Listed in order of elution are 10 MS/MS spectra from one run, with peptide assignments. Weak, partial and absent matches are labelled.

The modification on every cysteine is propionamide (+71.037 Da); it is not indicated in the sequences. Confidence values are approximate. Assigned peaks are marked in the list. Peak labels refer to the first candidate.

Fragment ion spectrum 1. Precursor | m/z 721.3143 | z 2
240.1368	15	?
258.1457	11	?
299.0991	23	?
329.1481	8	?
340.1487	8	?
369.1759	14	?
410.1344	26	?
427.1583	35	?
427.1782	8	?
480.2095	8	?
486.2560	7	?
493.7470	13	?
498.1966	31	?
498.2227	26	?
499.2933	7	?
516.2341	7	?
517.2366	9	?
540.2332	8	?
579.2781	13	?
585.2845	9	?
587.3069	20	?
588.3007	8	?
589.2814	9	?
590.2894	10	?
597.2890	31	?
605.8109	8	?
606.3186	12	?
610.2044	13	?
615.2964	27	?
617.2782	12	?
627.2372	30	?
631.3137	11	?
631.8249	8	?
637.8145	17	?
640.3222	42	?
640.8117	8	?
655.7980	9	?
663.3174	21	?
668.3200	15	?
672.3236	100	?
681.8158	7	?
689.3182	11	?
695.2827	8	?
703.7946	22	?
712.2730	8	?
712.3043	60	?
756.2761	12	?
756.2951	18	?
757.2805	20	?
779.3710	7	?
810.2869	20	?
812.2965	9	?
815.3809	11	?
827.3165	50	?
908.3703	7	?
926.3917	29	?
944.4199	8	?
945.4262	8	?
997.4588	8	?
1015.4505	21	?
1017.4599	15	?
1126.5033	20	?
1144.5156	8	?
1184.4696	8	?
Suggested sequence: none found
Precursor neutral mass: 1440.614 Da

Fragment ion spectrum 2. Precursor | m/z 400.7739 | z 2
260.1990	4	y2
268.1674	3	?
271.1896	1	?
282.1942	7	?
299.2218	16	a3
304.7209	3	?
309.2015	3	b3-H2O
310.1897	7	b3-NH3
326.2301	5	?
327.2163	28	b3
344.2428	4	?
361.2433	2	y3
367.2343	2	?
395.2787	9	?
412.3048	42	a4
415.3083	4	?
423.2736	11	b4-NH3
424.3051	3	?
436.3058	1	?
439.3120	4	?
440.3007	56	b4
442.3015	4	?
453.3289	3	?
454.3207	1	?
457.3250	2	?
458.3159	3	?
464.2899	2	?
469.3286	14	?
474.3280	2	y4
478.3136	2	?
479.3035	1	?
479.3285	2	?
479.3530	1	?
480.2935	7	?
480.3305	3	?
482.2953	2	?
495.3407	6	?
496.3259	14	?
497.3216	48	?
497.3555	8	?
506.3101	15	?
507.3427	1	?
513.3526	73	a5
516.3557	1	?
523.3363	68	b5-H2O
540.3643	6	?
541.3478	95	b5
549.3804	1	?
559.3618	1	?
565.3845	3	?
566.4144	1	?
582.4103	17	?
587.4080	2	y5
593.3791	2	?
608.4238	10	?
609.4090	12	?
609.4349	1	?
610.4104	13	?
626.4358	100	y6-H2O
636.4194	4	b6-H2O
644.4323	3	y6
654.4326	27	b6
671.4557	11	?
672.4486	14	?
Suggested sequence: RGILTLK
Confidence in the match: 90%
Other contenders: none in contention
Formula: C36H69N11O9
Cleavages seen: 6 of 6
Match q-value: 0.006
Precursor neutral mass: 799.533 Da
Order not shown by the fragments: none

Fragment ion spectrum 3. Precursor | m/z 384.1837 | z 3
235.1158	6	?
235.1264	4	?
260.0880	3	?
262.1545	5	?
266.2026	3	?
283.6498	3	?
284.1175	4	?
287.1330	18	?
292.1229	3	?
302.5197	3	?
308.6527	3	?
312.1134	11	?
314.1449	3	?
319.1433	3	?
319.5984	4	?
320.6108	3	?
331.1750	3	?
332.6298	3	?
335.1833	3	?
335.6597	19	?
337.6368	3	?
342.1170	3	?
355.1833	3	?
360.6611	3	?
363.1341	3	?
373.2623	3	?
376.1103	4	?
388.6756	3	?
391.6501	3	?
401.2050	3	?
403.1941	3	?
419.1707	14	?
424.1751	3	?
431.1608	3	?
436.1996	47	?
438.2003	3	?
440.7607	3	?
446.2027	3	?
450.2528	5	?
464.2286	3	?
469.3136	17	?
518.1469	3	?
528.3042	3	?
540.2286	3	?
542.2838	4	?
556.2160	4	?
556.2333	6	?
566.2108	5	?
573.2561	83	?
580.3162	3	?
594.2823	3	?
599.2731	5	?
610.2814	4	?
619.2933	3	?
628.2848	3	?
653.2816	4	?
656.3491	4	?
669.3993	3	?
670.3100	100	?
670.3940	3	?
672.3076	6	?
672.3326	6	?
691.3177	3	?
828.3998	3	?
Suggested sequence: none found
Precursor neutral mass: 1149.529 Da

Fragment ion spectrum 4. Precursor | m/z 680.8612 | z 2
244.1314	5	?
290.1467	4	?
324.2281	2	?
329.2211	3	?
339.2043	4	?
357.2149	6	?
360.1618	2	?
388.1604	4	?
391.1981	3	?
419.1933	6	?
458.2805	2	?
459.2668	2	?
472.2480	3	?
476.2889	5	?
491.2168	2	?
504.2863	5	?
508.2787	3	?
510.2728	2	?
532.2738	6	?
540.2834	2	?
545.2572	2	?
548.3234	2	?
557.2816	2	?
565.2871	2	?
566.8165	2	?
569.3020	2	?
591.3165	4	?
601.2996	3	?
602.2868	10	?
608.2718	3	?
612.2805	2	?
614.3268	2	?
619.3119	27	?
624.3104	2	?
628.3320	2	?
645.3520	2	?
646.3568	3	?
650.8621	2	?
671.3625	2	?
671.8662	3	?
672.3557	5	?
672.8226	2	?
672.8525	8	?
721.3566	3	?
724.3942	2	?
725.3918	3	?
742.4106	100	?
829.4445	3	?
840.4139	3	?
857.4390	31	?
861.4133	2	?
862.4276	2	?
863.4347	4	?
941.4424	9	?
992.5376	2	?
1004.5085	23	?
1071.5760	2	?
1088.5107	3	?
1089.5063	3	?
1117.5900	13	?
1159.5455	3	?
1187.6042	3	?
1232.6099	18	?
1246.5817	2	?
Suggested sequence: none found
Precursor neutral mass: 1359.708 Da
Some peaks fit a peptide that may have been co-isolated: ISAFGYLECSAK, charge 2, m/z 680.34; its peaks: y5 608.2718, y6 721.3566, y8 941.4424, y9 1088.5107, y10 1159.5455, y11 1246.5817

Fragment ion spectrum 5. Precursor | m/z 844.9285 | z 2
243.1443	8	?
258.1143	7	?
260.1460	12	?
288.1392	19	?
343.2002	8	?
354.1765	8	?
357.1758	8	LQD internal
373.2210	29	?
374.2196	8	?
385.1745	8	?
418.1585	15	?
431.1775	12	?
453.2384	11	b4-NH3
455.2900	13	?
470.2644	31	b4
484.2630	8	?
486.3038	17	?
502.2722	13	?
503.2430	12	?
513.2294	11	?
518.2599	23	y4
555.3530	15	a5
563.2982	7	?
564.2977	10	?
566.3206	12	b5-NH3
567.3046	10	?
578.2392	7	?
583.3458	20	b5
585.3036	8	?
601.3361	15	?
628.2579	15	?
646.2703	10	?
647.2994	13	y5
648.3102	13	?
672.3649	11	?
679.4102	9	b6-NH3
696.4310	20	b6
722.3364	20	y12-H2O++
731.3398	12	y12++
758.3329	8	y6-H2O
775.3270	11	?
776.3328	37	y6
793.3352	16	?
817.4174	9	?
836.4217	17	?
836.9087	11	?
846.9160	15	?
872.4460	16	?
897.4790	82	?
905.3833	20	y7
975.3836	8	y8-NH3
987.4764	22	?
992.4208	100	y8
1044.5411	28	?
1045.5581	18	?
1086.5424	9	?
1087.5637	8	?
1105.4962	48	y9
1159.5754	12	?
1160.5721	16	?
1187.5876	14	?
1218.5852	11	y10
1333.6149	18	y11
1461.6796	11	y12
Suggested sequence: LLQDLLSEEENQEK via the M+1 peak
Confidence in the match: 90%
Other contenders: none in contention
Formula: C71H118N18O29
Cleavages seen: 9 of 13
Precursor neutral mass: 1687.842 Da (M+1 peak)
Order not shown by the fragments: N11-K14
Probably mixed in: SQSDLDFPGAADIPTR, charge 2, m/z 845.41; its peaks: y3 373.2210, b4 418.1585, y4 486.3038, b6 646.2703, y6 672.3649, b7 793.3352, y9 897.4790, y11 1159.5754

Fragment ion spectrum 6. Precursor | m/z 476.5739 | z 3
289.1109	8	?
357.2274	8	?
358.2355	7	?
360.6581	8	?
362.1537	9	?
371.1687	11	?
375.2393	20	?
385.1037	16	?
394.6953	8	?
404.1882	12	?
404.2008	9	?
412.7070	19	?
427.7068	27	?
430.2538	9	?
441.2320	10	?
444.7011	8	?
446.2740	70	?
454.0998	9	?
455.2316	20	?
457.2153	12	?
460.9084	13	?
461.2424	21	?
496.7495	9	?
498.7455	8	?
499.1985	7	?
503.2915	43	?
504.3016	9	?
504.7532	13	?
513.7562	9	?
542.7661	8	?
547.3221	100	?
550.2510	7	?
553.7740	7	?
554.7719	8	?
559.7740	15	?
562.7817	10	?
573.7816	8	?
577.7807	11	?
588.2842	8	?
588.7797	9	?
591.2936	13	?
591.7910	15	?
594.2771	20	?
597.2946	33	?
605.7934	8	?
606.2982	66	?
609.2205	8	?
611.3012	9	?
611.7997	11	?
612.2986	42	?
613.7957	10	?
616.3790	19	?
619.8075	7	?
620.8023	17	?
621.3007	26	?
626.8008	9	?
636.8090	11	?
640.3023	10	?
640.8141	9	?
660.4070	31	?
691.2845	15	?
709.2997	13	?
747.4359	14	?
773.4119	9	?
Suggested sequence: unknown
Precursor neutral mass: 1426.700 Da

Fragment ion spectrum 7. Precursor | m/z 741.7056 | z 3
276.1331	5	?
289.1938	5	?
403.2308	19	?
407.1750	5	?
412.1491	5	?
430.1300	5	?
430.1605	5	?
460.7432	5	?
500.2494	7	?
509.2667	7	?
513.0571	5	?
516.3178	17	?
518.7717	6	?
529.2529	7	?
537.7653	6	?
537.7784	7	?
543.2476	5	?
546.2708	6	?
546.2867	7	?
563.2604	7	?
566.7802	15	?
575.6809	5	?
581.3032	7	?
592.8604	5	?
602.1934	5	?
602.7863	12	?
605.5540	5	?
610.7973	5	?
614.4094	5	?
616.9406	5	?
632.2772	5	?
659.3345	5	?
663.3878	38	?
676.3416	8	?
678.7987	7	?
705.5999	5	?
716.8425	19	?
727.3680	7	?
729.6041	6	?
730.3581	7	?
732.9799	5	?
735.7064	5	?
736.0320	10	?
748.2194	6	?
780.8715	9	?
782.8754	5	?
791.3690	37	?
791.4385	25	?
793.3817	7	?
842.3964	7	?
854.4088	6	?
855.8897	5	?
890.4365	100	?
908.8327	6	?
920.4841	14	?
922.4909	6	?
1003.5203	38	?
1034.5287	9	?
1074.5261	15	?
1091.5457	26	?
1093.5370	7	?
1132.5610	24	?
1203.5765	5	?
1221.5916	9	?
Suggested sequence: none found
Precursor neutral mass: 2222.095 Da

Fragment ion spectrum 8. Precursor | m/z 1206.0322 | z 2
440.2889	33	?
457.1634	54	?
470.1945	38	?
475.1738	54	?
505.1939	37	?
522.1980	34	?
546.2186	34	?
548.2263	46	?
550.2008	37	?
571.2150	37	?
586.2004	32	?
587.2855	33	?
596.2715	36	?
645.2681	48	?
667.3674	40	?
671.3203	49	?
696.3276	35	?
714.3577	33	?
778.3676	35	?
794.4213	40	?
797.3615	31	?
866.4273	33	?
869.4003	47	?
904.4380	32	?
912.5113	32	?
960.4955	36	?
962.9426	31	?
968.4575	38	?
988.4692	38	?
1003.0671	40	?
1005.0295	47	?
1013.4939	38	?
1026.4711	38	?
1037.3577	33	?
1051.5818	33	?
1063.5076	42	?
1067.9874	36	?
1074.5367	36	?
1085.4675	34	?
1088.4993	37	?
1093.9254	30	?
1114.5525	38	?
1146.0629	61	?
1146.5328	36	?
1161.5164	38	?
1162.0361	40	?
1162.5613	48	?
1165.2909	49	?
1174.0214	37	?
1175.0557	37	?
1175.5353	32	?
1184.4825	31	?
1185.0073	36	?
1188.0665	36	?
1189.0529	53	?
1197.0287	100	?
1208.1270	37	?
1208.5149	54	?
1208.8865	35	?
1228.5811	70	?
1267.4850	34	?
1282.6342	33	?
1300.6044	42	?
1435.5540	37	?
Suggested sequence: unidentified
Precursor neutral mass: 2410.050 Da

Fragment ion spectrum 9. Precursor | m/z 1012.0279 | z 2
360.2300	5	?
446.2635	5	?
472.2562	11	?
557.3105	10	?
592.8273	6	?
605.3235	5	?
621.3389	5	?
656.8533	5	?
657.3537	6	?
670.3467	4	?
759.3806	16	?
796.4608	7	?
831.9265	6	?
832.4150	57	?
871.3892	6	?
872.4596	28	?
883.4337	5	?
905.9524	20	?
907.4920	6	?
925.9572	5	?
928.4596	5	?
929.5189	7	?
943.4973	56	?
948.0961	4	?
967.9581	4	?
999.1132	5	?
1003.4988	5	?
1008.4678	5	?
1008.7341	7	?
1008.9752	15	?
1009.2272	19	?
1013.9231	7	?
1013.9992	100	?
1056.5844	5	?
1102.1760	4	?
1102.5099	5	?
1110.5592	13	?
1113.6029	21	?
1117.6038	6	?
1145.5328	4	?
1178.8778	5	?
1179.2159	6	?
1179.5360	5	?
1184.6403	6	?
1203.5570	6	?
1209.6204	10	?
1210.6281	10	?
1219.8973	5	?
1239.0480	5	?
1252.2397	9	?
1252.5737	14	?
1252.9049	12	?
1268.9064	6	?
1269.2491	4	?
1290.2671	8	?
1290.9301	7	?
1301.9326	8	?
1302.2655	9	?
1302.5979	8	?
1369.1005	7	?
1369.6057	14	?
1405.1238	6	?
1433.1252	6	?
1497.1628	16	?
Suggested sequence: unassigned
Precursor neutral mass: 2022.041 Da

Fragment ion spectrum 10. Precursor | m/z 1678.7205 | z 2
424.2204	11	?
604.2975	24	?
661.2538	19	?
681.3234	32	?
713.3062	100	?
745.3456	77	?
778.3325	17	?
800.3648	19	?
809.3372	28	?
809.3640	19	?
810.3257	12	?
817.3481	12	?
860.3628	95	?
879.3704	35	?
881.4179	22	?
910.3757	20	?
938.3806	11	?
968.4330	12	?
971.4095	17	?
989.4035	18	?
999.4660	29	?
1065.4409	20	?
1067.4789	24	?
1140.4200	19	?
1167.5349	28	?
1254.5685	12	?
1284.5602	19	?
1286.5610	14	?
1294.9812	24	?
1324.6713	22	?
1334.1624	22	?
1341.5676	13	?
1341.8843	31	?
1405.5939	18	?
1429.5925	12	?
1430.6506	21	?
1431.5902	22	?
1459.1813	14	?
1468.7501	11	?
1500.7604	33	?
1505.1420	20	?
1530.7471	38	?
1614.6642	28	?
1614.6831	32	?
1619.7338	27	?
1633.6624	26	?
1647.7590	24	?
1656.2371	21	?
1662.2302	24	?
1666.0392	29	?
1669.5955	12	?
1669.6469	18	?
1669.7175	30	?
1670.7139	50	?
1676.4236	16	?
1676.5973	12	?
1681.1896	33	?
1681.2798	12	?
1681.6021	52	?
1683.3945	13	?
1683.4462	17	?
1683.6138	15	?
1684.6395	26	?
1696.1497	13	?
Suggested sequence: not identified
Precursor neutral mass: 3355.426 Da
Some peaks fit a peptide that may have been co-isolated: YWTVGSDSAVTSSGDTPVDFFFEFCDYNK, charge 2, m/z 1678.22; its peaks: y3 424.2204, y6 860.3628, y7 989.4035, b11 1167.5349, b12 1254.5685, b16 1614.6831

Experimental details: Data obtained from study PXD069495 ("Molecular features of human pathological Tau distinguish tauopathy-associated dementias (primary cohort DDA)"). Source species: Homo sapiens. Sample conditions: material: cerebral cortex; clinical group: chronic traumatic encephalopathy; extract: sarkosyl-insoluble fraction. Enzymatic digestion was performed using trypsin. Mass spectrometer used: timsTOF Pro.